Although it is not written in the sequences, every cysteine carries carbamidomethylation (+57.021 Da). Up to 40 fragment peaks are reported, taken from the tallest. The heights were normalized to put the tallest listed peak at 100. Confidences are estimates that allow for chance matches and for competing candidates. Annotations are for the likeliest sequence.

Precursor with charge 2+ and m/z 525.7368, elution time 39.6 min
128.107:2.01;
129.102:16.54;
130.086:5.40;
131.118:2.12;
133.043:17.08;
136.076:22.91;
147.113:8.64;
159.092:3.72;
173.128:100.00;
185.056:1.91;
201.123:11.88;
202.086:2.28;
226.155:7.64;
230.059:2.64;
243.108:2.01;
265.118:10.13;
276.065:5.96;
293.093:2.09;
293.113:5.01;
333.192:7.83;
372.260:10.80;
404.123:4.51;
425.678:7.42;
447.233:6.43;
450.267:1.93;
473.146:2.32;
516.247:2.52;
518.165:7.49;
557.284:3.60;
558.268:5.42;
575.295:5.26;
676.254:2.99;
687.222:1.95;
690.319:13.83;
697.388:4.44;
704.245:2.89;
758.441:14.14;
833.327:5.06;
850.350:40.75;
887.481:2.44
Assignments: a2 at 173.13; y6 at 850.35; immonium C(cam) at 133.04; y1-18 at 129.10; y5 at 690.32; b2 at 201.12; y1 at 147.11; y2 at 333.19; internal CDQN at 518.17; y6^2 at 425.68; y3 at 447.23; internal CD at 276.07; y4-17 at 558.27; y1-17 at 130.09; y4 at 575.30; y6-17 at 833.33; internal CDQ at 404.12; immonium W at 159.09; y4-18 at 557.28; internal QN at 243.11
Assignment: SLCDQNWK
Conf.: secure
Other contenders: none found
PTMs: only the fixed ones
Monoisotopic mass: 1049.4600 Da
Explained intensity: 73%
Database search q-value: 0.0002
Measured neutral mass: 1049.459 Da

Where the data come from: The proteins had been digested by trypsin. Instrument: Orbitrap Exploris 480, HCD.